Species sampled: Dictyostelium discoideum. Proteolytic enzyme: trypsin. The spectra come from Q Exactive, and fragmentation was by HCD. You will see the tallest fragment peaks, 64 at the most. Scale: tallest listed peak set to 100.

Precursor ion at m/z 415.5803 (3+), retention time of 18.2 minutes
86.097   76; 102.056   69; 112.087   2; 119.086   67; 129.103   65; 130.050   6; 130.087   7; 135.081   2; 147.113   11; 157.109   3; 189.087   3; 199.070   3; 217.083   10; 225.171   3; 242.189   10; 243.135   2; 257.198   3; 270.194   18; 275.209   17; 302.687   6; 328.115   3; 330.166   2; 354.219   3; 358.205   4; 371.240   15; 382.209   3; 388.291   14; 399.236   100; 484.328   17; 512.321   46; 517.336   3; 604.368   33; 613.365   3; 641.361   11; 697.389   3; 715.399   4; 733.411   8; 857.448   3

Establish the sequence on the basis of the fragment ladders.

The precursor at m/z 415.5803, charge 3+, has a neutral mass of 1243.719 Da.

The y series is read from the C-terminus and starts from water plus a proton (19.018):
y1 147.113: +128.095 = K
y2 275.209: +128.096 = K
y3 388.291: +113.082 = L/I
y4 517.336: +129.045 = E
y5 604.368: +87.032 = S
y6 733.411: +129.043 = E
Difference between MH+ and the last y ion: 511.32 = residues not identified by this step

b series, N-terminal residue first, counted from a proton (1.007):
b2 270.194: +269.187 = a mass that would fit L/I + R
b3 399.236: +129.042 = E
b4 512.321: +113.085 = L/I
b5 641.361: +129.040 = E

That gives [269.187 Da]ELESELKK; these steps do not settle the rest. Read L as L or I.

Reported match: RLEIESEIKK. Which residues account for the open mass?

269.187: RL, 269.185 by calculation
Total: 1243.714 Da calculated, 1243.719 Da from the precursor.

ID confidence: 0.99
Labelled peaks:
86.10  Imm-L/I
102.06  Imm-E
112.09  Imm-R-NH3
129.10  y1-H2O
130.09  y1-NH3
147.11  y1
189.09  internal ES-CO
199.07  internal ES-H2O
217.08  internal ES
242.19  internal IK
243.14  internal LE
257.20  y2-H2O
270.19  b2
275.21  y2
302.69  y5^2+
330.17  internal IES
358.21  y6-H2O^2+
371.24  a3
382.21  b3-NH3
388.29  y3
399.24  b3
484.33  a4
512.32  b4
517.34  y4
604.37  y5
613.37  a5
641.36  b5
715.40  y6-H2O
733.41  y6